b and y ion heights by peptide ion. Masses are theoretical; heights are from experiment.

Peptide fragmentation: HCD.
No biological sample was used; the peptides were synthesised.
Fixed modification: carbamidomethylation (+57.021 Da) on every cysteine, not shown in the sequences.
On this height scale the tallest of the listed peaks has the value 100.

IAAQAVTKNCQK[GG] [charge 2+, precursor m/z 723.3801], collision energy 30
[
moz 892.431, relInt 100, id y6+
moz 1062.536, relInt 81, id y8+
moz 991.499, relInt 69, id y7+
moz 185.128, relInt 47, id b2+
moz 261.156, relInt 44, id y1+
moz 791.383, relInt 33, id y5+
moz 666.838, relInt 27, id y11++
moz 595.801, relInt 24, id y9++
moz 549.245, relInt 20, id y3+
moz 455.261, relInt 18, id b5+
moz 384.224, relInt 17, id b4+
]

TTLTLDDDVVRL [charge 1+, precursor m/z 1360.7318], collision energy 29
[
moz 716.394, relInt 100, id y6+
moz 601.367, relInt 90, id y5+
moz 486.340, relInt 77, id y4+
moz 1229.637, relInt 28, id b11+
moz 875.399, relInt 12, id b8+
moz 387.271, relInt 9, id y3+
moz 831.421, relInt 9, id y7+
moz 1045.552, relInt 8, id y9+
moz 974.468, relInt 7, id b9+
moz 288.203, relInt 6, id y2+
moz 944.505, relInt 4, id y8+
moz 1158.636, relInt 4, id y10+
moz 417.234, relInt 3, id b4+
]

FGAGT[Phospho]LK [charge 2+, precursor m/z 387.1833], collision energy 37
[
moz 147.113, relInt 100, id y1+
moz 260.197, relInt 91, id y2+
moz 205.097, relInt 81, id b2+
moz 626.291, relInt 19, id y6+
moz 569.269, relInt 5, id y5+
moz 276.134, relInt 3, id b3+
moz 285.138, relInt 3, id y5++
]

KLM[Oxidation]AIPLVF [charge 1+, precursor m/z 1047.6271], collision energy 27
[
moz 573.343, relInt 100, id b5+
moz 882.548, relInt 25, id b8+
moz 475.292, relInt 10, id y4+
moz 783.480, relInt 9, id b7+
moz 460.259, relInt 7, id b4+
moz 389.222, relInt 4, id b3+
moz 670.396, relInt 3, id b6+
moz 588.376, relInt 1, id y5+
]

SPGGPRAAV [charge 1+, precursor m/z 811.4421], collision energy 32
[
moz 552.289, relInt 100, id b6+
moz 627.357, relInt 70, id y7+
moz 694.363, relInt 56, id b8+
moz 513.314, relInt 41, id y5+
moz 724.410, relInt 34, id y8+
moz 570.336, relInt 29, id y6+
moz 623.326, relInt 29, id b7+
moz 299.135, relInt 17, id b4+
moz 185.092, relInt 14, id b2+
]

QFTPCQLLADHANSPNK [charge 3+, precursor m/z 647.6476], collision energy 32
[
moz 782.880, relInt 100, id y14++
moz 953.444, relInt 33, id y9+
moz 833.404, relInt 31, id y15++
moz 734.354, relInt 27, id y13++
moz 767.379, relInt 24, id y7+
moz 1066.528, relInt 23, id y10+
moz 630.321, relInt 22, id y6+
moz 882.406, relInt 22, id y8+
moz 358.208, relInt 21, id y3+
moz 276.134, relInt 19, id b2+
moz 147.113, relInt 18, id y1+
moz 377.182, relInt 14, id b3+
moz 533.767, relInt 14, id y10++
moz 559.283, relInt 13, id y5+
moz 1179.612, relInt 12, id y11+
moz 477.225, relInt 11, id y9++
moz 384.193, relInt 10, id y7++
moz 590.309, relInt 10, id y11++
moz 654.339, relInt 10, id y12++
moz 445.241, relInt 7, id y4+
moz 441.707, relInt 6, id y8++
moz 261.156, relInt 3, id y2+
moz 1307.670, relInt 3, id y12+
]

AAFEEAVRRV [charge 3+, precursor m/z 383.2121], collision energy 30
[
moz 503.277, relInt 100, id y8++
moz 538.796, relInt 42, id y9++
moz 429.743, relInt 28, id y7++
moz 365.222, relInt 14, id y6++
moz 143.081, relInt 11, id b2+
moz 300.701, relInt 6, id y5++
]

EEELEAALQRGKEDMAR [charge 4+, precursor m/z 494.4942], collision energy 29
[
moz 449.238, relInt 100, id y12+++
moz 673.354, relInt 83, id y12++
moz 637.835, relInt 63, id y11++
moz 492.253, relInt 62, id y13+++
moz 737.875, relInt 51, id y13++
moz 529.947, relInt 48, id y14+++
moz 602.317, relInt 43, id y10++
moz 425.559, relInt 41, id y11+++
moz 545.775, relInt 36, id y9++
moz 401.880, relInt 19, id y10+++
moz 377.197, relInt 15, id y3+
moz 572.961, relInt 12, id y15+++
moz 481.745, relInt 11, id y8++
moz 621.266, relInt 11, id y5+
moz 259.092, relInt 7, id b2+
moz 175.119, relInt 3, id y1+
moz 794.417, relInt 3, id y14++
moz 388.135, relInt 2, id b3+
moz 246.156, relInt 1, id y2+
]

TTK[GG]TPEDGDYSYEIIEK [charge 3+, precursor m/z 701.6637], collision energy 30
[
moz 881.461, relInt 100, id y7+
moz 794.429, relInt 60, id y6+
moz 389.239, relInt 37, id y3+
moz 631.366, relInt 37, id y5+
moz 546.288, relInt 32, id b4+
moz 276.155, relInt 30, id y2+
moz 445.241, relInt 29, id b3+
moz 1044.525, relInt 28, id y8+
moz 203.103, relInt 27, id b2+
moz 502.324, relInt 27, id y4+
moz 779.351, relInt 21, id y13++
moz 147.113, relInt 19, id y1+
moz 1059.459, relInt 19, id b9+
moz 1216.573, relInt 9, id y10+
moz 1331.600, relInt 9, id y11+
moz 1557.696, relInt 9, id y13+
moz 829.875, relInt 7, id y14++
moz 772.384, relInt 6, id b6+
moz 1159.552, relInt 6, id y9+
moz 522.766, relInt 5, id y8++
moz 530.233, relInt 4, id b9++
moz 397.718, relInt 3, id y6++
moz 441.234, relInt 3, id y7++
moz 887.411, relInt 3, id b7+
moz 944.432, relInt 3, id b8+
moz 472.720, relInt 2, id b8++
moz 655.281, relInt 2, id b11++
moz 801.334, relInt 2, id b13++
moz 950.944, relInt 2, id y15++
moz 1460.643, relInt 2, id y12+
moz 386.695, relInt 1, id b6++
]

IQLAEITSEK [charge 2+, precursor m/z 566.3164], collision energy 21
[
moz 890.483, relInt 100, id y8+
moz 242.150, relInt 78, id b2+
moz 777.399, relInt 32, id y7+
moz 355.234, relInt 18, id b3+
moz 509.774, relInt 13, id y9++
moz 706.362, relInt 11, id y6+
moz 464.235, relInt 5, id y4+
moz 577.319, relInt 5, id y5+
moz 1018.542, relInt 5, id y9+
moz 426.271, relInt 4, id b4+
moz 363.187, relInt 3, id y3+
moz 555.314, relInt 2, id b5+
moz 668.398, relInt 2, id b6+
moz 147.113, relInt 1, id y1+
moz 769.445, relInt 1, id b7+
]

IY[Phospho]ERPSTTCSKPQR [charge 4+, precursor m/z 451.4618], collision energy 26
[
moz 563.919, relInt 100, id y13+++
moz 482.909, relInt 30, id y12+++
moz 400.230, relInt 29, id y3+
moz 200.619, relInt 4, id y3++
moz 357.121, relInt 4, id b2+
moz 439.895, relInt 4, id y11+++
moz 581.288, relInt 4, id y10++
moz 321.636, relInt 3, id b4++
moz 514.726, relInt 3, id b8++
moz 615.357, relInt 3, id y5+
moz 175.119, relInt 2, id y1+
moz 438.721, relInt 2, id y7++
moz 528.325, relInt 2, id y4+
moz 594.741, relInt 2, id b9++
moz 775.388, relInt 2, id y6+
moz 303.178, relInt 1, id y2+
moz 489.245, relInt 1, id y8++
]

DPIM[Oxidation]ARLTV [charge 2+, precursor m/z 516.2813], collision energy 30
[
moz 706.392, relInt 100, id y6+
moz 458.768, relInt 68, id y8++
moz 559.356, relInt 46, id y5+
moz 819.476, relInt 41, id y7+
moz 213.087, relInt 38, id b2+
moz 326.171, relInt 22, id b3+
moz 457.742, relInt 20, id b8++
moz 118.086, relInt 13, id y1+
moz 410.241, relInt 13, id y7++
moz 219.134, relInt 12, id y2+
moz 473.206, relInt 11, id b4+
moz 488.319, relInt 10, id y4+
moz 813.429, relInt 10, id b7+
moz 350.676, relInt 9, id b6++
moz 407.218, relInt 7, id b7++
moz 700.345, relInt 5, id b6+
moz 914.476, relInt 5, id b8+
moz 332.218, relInt 2, id y3+
moz 544.244, relInt 2, id b5+
moz 916.528, relInt 2, id y8+
]

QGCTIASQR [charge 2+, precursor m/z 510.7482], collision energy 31
[
moz 461.247, relInt 100, id y4+
moz 574.331, relInt 34, id y5+
moz 390.210, relInt 33, id y3+
moz 675.378, relInt 33, id y6+
moz 175.119, relInt 17, id y1+
moz 835.409, relInt 17, id y7+
moz 892.431, relInt 14, id y8+
moz 186.087, relInt 8, id b2+
moz 303.178, relInt 6, id y2+
moz 346.118, relInt 6, id b3+
moz 418.208, relInt 6, id y7++
moz 447.166, relInt 2, id b4+
]

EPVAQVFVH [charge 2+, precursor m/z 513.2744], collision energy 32
[
moz 156.077, relInt 100, id y1+
moz 700.378, relInt 58, id y6+
moz 501.282, relInt 48, id y4+
moz 402.214, relInt 46, id y3+
moz 255.145, relInt 39, id y2+
moz 629.341, relInt 23, id y5+
moz 799.446, relInt 19, id y7+
moz 448.753, relInt 9, id y8++
moz 227.103, relInt 3, id b2+
moz 350.692, relInt 3, id y6++
moz 315.174, relInt 2, id y5++
moz 624.335, relInt 2, id b6+
]